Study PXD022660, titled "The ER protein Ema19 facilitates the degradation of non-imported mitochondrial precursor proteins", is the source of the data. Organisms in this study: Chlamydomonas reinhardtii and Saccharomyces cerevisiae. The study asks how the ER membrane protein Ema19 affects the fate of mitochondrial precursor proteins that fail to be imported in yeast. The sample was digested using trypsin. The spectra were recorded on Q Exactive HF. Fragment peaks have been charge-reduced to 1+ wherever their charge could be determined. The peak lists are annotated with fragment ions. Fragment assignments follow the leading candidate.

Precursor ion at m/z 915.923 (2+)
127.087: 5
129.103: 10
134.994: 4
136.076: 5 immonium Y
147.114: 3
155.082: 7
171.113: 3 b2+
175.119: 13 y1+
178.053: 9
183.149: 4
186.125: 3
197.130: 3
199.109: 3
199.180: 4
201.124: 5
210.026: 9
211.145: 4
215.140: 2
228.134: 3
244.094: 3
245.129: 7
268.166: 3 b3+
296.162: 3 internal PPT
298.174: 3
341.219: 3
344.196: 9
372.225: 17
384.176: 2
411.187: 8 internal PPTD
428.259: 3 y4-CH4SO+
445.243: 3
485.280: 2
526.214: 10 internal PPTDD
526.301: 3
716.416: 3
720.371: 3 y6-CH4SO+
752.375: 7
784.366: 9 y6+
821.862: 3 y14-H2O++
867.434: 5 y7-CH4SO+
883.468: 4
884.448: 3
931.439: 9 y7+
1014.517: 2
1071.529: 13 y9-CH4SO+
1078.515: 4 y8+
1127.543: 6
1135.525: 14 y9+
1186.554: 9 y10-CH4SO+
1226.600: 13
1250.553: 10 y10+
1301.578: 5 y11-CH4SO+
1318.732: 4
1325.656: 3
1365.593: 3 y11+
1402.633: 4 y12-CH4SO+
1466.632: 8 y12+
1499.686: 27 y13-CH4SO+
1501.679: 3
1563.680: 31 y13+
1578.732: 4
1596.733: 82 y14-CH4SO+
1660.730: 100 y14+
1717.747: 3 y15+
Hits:
  LGPPTDDGFFYEM[Oxidation]AVR: firm, 99%
Modifications: oxidation on M13; Formula: C83H119N19O26S; Explained intensity: 68%; Backbone bonds with an ion: 11 of 15; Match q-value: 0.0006; Species: Saccharomyces cerevisiae; Measured neutral mass: 1829.831 Da; Order not fixed by the main ion series: Y11-V15